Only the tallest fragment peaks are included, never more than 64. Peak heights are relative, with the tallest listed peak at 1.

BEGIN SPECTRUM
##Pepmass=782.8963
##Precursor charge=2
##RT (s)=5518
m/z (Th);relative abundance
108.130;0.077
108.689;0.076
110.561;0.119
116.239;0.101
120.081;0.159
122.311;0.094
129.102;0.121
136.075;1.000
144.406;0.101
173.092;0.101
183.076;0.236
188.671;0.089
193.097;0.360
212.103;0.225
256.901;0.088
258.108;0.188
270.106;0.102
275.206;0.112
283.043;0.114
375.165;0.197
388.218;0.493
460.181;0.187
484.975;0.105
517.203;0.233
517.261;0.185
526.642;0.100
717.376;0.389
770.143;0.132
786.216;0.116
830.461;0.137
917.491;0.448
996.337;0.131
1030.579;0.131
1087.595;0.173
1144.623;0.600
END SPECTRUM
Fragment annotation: 388.22 = y4; 517.26 = y5; 717.38 = y7; 830.46 = y8; 917.49 = y9; 1030.58 = y10; 1087.60 = y11; 1144.62 = y12; 258.11 = b3; 129.10 = y1-H2O; 183.08 = b2-H2O; 460.18 = b5-H2O; 517.20 = b6-H2O; 173.09 = a2; 136.08 = imm Y
Peptide: EAGYGGLSLSIEGPSK (almost certain, 99%)
PTMs: none; Mass error: -0.0 ppm; Protein: Filamin A (flna, A0A671TIY6); Location: 1994-2009; Residues the ladder does not order: E1-G3, S10-I11, G13-K16

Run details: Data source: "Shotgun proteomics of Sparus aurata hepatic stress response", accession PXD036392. Material from Sparus aurata was analysed. Sample details: material: liver; trial: overcrowding; time: 54 days. Digest: trypsin. Instrument used: Q Exactive.